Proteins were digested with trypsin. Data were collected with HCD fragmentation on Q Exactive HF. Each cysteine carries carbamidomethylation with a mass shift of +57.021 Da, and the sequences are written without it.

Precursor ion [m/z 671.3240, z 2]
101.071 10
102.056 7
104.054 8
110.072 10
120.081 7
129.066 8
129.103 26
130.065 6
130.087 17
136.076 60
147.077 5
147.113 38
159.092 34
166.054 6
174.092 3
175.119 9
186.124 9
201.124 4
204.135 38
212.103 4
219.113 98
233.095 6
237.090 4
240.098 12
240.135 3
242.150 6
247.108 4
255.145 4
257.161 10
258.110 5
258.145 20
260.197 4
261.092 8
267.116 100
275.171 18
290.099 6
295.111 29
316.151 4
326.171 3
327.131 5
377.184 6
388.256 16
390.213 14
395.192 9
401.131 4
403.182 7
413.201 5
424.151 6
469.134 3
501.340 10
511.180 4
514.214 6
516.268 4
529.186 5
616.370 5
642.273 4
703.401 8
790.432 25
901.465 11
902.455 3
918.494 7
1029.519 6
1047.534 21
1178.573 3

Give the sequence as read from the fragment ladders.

The neutral mass is 1340.633 Da for the 2+ precursor at m/z 671.3240.

The y ions, taken from the C-terminus, build up from water plus a proton (19.018):
y1 147.113: +128.095 = K
y2 275.171: +128.058 = Q
y3 388.256: +113.085 = L/I
y4 501.340: +113.084 = L/I
y5 616.370: +115.030 = D
y6 703.401: +87.031 = S
y7 790.432: +87.031 = S
y8 918.494: +128.062 = Q
y9 1047.534: +129.040 = E
y10 1178.573: +131.039 = M
From the last y ion to the whole peptide (MH+): 163.07 = Y

The b ions, taken from the N-terminus, build up from a proton (1.007):
b2 295.111: +294.104 = perhaps F + M(+15.99), or M + Y (order unknown)
b3 424.151: +129.040 = E

This spectrum was matched to YMEQSSDLLQK, which has a computed mass of 1340.628 Da. The steps do not tell L from I, so the letters chosen there are not shown by the ladders.

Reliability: very high
Marked peaks: 101.071 -> imm(Q), 102.056 -> imm(E), 104.054 -> imm(M), 129.103 -> y(1)-H2O, 130.087 -> y(1)-NH3, 136.076 -> imm(Y), 147.113 -> y(1), 233.095 -> int. ME-CO, 240.098 -> int. EQ-H2O, 242.150 -> int. LQ, 257.161 -> y(2)-H2O, 258.110 -> int. EQ, 258.145 -> y(2)-NH3, 261.092 -> int. ME, 267.116 -> a(2), 275.171 -> y(2), 290.099 -> int. SSD, 295.111 -> b(2), 316.151 -> int. SDL, 388.256 -> y(3), 403.182 -> int. SSDL, 424.151 -> b(3), 501.340 -> y(4), 616.370 -> y(5), 703.401 -> y(6), 790.432 -> y(7), 901.465 -> y(8)-NH3, 918.494 -> y(8), 1029.519 -> y(9)-H2O, 1047.534 -> y(9), 1178.573 -> y(10)